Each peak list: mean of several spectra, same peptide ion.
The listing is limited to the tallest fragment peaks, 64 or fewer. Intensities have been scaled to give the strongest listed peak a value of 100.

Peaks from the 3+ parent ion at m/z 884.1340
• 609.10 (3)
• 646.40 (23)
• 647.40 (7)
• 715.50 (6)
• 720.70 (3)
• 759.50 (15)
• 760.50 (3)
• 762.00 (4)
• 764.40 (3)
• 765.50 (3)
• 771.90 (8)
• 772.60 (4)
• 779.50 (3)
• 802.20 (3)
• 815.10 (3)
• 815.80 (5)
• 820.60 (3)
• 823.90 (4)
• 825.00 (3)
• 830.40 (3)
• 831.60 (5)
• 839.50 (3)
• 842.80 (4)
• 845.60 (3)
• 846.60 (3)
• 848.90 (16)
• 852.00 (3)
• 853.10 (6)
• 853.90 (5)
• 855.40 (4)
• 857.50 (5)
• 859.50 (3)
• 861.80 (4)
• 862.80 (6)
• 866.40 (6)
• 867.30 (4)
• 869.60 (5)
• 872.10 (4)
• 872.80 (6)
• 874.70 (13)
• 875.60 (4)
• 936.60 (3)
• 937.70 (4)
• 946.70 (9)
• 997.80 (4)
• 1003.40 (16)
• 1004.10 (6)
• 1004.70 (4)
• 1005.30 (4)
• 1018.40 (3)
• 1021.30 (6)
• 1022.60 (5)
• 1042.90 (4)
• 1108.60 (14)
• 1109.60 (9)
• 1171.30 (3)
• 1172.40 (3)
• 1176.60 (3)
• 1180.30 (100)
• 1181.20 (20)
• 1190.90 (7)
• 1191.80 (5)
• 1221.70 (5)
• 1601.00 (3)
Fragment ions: y(6) = 646.40, y(7) = 759.50, y(8) = 874.70, y(10) = 1108.60, y(11) = 1221.70, y(17)(2+) = 936.60, y(21)(2+) = 1180.30, b(6) = 779.50, b(12)(2+) = 715.50, b(16)(2+) = 946.70, b(17)(2+) = 1003.40, y(8)-NH3 = 857.50, b(7)-NH3 = 859.50, y(6) M+1 = 647.40, y(7) M+1 = 760.50, y(8) M+1 = 875.60, y(10) M+1 = 1109.60
Interpretation: YKPINYPKPDNVLSFDIPTSVSR
Confidence: confident
Modifications: none
Molecular formula: C122H188N30O36
Calculated mass: 2649.3803 Da
Protein match: Probable electron transfer flavoprotein-ubiquinone oxidoreductase, mitochondrial (SPAC20G8.04c, P87111)
Location: 517-539
Order not shown by the fragments: Y1-K2, P3-Y6, P7-V12, S14-F15, P18-R23

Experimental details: Sample species: Schizosaccharomyces pombe. Fragmentation: CID. The fragment scans are low resolution (about ±0.5 m/z).